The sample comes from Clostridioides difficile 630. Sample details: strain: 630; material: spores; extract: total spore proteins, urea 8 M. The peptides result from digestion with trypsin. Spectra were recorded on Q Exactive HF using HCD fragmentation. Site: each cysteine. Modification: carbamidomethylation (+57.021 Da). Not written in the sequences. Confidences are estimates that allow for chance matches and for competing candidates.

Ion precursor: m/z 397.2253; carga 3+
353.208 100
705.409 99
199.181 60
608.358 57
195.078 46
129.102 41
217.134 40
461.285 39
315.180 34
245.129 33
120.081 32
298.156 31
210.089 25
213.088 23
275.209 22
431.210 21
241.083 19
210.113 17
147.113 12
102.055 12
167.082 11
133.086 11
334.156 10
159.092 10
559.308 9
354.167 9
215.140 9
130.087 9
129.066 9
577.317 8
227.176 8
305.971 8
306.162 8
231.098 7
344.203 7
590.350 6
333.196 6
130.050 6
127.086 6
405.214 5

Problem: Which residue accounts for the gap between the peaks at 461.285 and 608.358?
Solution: That is a gap of 147.073, so it matches phenylalanine (F) (residue mass 147.068).

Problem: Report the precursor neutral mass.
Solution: 1188.654 Da = 3 × (m/z − 1.00728).

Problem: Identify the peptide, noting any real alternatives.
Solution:
1. EEIIPFWKK (prob. 0.99)

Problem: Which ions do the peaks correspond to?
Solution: {"353.208": "y5(2+)", "705.409": "y5", "199.181": "int II-28", "608.358": "y4", "129.102": "y1-18", "217.134": "int PF-28", "461.285": "y3", "315.180": "int WK", "245.129": "int PF", "120.081": "immonium F", "275.209": "y2", "431.210": "int PFW", "241.083": "b2-18", "147.113": "y1", "102.055": "a1", "334.156": "int FW", "159.092": "immonium W", "559.308": "int PFWK", "354.167": "b3-18", "130.087": "y1-17", "227.176": "int II", "306.162": "int FW-28", "231.098": "a2", "590.350": "y4-18"}

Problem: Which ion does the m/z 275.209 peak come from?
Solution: At m/z 275.209: y2, corresponding to the last 2 residues (KK), charge 1+.

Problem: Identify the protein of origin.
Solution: Trans-4-hydroxy-L-proline dehydratase (pflD, A0A031WDE4), residues 117 to 125 (shared; other genes: 3).

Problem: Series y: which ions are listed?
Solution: y1, y2, y3, y4 and y5.

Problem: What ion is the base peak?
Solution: Peak m/z 353.208 -> y5(2+): the last 5 residues (PFWKK), charge 2+.